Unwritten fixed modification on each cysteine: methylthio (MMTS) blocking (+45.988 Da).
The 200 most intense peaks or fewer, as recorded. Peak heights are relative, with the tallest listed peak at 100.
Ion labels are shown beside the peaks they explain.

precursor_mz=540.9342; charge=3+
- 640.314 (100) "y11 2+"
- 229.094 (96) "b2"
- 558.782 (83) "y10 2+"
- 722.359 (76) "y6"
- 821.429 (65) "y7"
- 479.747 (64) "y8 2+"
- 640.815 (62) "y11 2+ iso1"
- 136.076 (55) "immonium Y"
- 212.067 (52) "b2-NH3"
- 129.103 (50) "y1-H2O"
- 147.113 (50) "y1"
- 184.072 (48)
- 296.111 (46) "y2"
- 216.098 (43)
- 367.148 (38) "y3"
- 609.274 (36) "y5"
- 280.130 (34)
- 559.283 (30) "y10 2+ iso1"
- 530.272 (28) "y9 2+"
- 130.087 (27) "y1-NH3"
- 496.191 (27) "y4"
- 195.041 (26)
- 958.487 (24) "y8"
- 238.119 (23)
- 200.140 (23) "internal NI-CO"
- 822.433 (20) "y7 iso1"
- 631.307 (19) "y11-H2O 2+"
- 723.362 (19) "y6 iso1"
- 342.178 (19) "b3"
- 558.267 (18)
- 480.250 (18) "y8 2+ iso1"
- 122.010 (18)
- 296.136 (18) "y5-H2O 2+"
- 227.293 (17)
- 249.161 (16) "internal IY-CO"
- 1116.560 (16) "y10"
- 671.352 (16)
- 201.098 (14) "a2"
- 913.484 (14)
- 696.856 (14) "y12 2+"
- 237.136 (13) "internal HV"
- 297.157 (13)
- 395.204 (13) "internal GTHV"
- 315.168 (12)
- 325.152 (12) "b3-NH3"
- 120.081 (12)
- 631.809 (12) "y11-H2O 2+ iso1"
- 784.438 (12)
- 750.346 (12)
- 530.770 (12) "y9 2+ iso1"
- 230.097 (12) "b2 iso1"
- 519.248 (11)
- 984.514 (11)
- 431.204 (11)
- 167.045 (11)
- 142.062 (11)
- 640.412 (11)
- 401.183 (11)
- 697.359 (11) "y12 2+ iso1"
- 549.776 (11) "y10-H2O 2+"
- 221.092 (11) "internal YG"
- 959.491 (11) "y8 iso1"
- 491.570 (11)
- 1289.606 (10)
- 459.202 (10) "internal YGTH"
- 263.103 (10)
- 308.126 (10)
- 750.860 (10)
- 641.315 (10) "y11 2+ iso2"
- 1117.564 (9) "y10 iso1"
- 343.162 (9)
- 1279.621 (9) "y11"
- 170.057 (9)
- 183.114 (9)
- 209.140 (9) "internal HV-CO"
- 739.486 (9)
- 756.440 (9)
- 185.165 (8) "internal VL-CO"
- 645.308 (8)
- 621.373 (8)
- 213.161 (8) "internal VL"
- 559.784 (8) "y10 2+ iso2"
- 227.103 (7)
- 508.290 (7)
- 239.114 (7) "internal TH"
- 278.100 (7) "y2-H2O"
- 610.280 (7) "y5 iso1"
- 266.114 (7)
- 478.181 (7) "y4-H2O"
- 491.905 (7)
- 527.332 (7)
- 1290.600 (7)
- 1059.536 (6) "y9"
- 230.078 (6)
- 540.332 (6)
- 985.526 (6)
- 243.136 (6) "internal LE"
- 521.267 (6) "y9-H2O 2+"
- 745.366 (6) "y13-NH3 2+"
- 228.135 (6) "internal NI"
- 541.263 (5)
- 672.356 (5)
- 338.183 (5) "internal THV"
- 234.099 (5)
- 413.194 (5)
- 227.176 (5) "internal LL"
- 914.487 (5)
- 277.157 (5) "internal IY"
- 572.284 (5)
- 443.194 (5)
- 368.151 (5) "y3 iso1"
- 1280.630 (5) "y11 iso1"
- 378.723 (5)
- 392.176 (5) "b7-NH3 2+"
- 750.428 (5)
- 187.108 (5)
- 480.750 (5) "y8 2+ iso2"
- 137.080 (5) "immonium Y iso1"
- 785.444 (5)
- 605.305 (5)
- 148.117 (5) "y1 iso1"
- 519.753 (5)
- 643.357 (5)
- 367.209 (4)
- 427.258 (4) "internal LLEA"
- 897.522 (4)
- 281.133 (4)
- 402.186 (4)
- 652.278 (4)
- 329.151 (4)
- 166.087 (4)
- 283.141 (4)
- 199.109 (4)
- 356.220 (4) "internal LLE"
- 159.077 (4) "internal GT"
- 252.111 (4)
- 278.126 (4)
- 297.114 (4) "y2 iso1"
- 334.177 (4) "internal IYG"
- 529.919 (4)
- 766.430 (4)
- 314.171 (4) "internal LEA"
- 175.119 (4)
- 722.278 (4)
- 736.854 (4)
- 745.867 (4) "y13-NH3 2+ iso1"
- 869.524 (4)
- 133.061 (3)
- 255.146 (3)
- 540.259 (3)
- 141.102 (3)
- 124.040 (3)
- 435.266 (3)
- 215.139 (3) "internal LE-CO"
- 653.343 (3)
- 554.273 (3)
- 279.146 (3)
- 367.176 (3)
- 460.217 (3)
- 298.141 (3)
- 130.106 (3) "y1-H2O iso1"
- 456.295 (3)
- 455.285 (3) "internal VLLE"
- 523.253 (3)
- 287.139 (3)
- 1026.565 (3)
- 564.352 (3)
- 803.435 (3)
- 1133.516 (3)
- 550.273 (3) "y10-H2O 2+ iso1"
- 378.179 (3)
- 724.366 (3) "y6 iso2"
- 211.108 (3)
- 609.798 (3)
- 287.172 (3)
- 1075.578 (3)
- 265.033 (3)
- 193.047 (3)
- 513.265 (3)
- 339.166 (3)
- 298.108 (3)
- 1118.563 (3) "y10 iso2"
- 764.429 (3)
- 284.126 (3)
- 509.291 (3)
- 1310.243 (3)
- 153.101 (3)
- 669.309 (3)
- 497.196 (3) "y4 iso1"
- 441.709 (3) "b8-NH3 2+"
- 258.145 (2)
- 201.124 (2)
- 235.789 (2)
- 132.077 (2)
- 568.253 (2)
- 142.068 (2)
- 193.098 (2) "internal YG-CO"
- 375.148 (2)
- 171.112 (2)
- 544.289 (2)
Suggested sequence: NNIYGTHVLLEACK (prob. 99%)
Modified residues: only the fixed ones
Chemical formula: C70H113N19O21S2
Monoisotopic mass: 1619.7800 Da
Precursor error: +0.5 ppm
Explained intensity: 65%
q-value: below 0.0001

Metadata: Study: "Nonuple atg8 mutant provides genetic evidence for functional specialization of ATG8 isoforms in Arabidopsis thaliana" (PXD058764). This sample is of Arabidopsis thaliana origin. Sample conditions: strain: Col-0; material: seedlings, 7-day-old; extract: streptavidin pull-down of biotinylated proteins, on-bead trypsin digest. Proteolysis: trypsin. MS instrument: Orbitrap Exploris 480 | fragmentation: HCD.